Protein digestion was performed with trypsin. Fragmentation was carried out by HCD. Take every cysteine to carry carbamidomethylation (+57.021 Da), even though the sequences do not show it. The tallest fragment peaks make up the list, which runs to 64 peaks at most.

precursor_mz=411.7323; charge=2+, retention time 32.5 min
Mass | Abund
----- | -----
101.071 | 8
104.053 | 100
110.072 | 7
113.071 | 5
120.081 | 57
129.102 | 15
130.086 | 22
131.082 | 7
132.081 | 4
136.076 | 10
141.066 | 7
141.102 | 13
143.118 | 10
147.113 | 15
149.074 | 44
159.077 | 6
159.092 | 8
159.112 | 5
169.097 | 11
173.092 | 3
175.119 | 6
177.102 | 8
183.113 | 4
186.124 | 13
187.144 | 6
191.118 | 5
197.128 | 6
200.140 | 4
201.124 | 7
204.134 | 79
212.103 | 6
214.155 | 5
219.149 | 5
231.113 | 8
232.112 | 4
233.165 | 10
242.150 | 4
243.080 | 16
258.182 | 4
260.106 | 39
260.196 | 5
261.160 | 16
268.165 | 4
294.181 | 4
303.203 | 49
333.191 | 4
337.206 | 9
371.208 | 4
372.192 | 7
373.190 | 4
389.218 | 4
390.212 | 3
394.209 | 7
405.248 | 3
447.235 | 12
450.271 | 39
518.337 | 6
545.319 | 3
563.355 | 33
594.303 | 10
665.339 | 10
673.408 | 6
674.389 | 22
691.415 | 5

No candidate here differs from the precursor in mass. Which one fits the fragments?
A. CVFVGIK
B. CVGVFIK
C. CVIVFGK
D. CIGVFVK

C, peptide CVIVFGK.

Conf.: 0.90
Interpreted peaks:
  147.113 y(1)+
  204.134 y(2)+
  450.271 y(4)+
  563.355 y(5)+
  260.106 b(2)+
  373.190 b(3)+
  129.102 y(1)-H2O+
  130.086 y(1)-NH3+
  186.124 y(2)-H2O+
  232.112 a(2)+
  120.081 Imm-F
Likely co-fragmented peptide: GTAFGGWK/2 at m/z 412.21, with b(2)+ 159.077, y(2)+ 333.191, y(3)+ 390.212, y(4)+ 447.235, y(5)+ 594.303, y(6)+ 665.339